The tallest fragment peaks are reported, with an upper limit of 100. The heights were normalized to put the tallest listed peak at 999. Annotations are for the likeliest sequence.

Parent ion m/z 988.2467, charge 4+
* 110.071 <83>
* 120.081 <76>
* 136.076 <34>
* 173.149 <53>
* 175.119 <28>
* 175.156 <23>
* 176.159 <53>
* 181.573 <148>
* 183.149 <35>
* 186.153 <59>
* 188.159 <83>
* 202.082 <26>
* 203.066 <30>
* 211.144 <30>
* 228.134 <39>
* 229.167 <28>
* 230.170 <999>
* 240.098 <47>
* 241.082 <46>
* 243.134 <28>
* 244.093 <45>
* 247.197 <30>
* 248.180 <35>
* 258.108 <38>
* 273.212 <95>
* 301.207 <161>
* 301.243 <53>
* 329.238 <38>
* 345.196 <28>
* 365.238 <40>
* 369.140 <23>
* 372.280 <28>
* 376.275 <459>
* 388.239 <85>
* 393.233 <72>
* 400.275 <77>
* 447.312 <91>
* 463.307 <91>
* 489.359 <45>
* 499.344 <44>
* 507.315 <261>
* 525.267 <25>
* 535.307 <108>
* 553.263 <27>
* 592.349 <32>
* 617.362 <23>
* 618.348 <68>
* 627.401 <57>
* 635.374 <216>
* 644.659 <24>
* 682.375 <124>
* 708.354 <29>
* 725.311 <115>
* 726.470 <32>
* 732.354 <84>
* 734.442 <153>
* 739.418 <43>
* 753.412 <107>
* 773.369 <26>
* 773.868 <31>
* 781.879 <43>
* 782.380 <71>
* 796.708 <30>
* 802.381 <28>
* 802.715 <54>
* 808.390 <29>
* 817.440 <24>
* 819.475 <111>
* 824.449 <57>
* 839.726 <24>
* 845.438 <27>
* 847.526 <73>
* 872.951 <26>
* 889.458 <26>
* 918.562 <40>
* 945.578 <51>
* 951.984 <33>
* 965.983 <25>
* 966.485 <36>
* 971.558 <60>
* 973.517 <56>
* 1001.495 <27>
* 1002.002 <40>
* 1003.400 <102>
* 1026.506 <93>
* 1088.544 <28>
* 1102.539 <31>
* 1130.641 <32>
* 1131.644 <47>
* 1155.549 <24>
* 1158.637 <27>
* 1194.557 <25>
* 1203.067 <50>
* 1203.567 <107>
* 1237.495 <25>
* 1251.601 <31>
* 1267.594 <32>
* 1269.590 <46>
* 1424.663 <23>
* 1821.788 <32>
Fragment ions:
| m/z | ion |
|---|---|
| 376.275 | y1 |
| 507.315 | y2 |
| 635.374 | y3 |
| 734.442 | y4 |
| 847.526 | y5 |
| 918.562 | y6 |
| 301.207 | b1 |
| 388.239 | b2 |
| 535.307 | b3 |
| 682.375 | b4 |
| 753.412 | b5 |
| 824.449 | b6 |
| 1026.506 | b8 |
| 1155.549 | b9 |
| 1269.590 | b10 |
| 781.879 | b12++ |
| 965.983 | b16++ |
| 1001.495 | b17++ |
| 1203.067 | b21++ |
| 802.381 | b21+++ |
| 617.362 | y3-H2O |
| 618.348 | y3-NH3 |
| 1158.637 | y8-NH3 |
| 966.485 | y15-NH3++ |
| 1002.002 | y16-NH3++ |
| 773.369 | b12-NH3++ |
| 1194.557 | b21-NH3++ |
| 273.212 | a1 |
| 110.071 | immonium H |
| 120.081 | immonium F |
| 230.170 | cleaved tag |
| 773.868 | b12-NH3++ 13C |
| 782.380 | b12++ 13C |
| 802.715 | b21+++ 13C |
| 1203.567 | b21++ 13C |
Possible identities:
- (tmt)-ASFFAASDENHRPLSAASNSDQLEEQALVQMK(tmt) (prob. 0.99)
Mods: a TMT 6/10/11-plex tag on the N-terminus and a TMT 6/10/11-plex tag on K32; Chemical formula: C164[13C]8H271N45[15N]2O57S; Calculated monoisotopic mass: 3948.9682 Da; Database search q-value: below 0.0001; Protein's organism: Mus musculus; Observed mass: 3948.958 Da

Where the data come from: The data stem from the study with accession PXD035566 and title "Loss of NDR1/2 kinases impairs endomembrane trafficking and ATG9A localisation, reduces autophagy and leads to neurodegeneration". This one is from Mus musculus. Sample conditions: strain: C57BL/6J background; material: hippocampus; time: postnatal day 20; extract: total proteome (phospho-enrichment flow-through), high-pH reversed-phase fraction; tmt mix: 5 control and 5 Ndr1/2 double knockout hippocampi; fraction: high-pH fraction 4. Protease: trypsin. MS/MS on Orbitrap Eclipse, fragmentation by HCD.